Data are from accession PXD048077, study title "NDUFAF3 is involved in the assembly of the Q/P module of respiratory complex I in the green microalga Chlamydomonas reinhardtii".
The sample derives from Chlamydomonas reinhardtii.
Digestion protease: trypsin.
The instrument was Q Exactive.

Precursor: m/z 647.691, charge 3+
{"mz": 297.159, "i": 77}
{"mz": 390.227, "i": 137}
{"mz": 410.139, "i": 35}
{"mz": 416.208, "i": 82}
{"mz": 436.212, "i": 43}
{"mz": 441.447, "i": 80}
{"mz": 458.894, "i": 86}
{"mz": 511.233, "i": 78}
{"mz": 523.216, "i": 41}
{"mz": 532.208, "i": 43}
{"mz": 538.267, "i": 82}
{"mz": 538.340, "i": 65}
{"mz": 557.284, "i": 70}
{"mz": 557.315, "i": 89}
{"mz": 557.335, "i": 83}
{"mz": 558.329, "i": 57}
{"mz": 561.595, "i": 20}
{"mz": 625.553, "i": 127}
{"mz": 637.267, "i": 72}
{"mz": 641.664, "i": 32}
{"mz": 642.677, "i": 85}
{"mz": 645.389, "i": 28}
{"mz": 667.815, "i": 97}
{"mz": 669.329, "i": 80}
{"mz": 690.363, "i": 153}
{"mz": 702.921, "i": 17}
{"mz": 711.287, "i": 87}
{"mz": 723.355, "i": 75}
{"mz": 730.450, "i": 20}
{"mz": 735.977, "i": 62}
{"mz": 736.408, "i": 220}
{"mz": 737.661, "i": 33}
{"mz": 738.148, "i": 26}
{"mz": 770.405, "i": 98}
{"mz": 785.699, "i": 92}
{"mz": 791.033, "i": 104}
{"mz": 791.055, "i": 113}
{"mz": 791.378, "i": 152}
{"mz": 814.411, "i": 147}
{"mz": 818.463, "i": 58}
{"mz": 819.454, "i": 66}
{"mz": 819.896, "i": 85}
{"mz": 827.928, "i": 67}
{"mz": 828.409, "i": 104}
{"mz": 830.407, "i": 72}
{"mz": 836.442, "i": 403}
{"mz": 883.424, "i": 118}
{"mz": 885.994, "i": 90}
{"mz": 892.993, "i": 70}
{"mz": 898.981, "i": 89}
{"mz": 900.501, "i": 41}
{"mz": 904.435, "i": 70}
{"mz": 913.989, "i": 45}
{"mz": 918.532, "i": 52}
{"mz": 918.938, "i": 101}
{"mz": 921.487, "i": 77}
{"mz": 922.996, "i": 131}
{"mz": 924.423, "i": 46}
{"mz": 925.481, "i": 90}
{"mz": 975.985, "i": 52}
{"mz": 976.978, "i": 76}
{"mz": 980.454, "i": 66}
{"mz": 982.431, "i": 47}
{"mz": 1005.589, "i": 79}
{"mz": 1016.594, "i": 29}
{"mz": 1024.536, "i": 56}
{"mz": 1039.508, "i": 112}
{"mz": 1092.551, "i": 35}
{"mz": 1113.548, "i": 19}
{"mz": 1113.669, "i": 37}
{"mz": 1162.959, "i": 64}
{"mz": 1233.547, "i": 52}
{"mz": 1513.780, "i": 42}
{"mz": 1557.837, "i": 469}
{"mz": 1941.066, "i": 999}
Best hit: VGLNSIEDPVVKQNLMGK (confidence 0.99)
Calculated mass: 1940.0401 Da
Bond coverage: 9 of 17
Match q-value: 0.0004
From protein: Photosystem II protein PSBR, chloroplastic (PSBR, A0A2K3DMP5)
Residues: 39-56
Ion assignments: {"690.363": "y6", "818.463": "y7", "1016.594": "y9", "557.335": "y10²⁺", "1557.837": "y14", "836.442": "y15²⁺", "892.993": "y16²⁺", "921.487": "y17²⁺", "828.409": "b8", "925.481": "b9", "1024.536": "b10", "900.501": "y8-NH3", "770.405": "y14-H2O²⁺", "827.928": "y15-NH3²⁺", "1941.066": "prec"}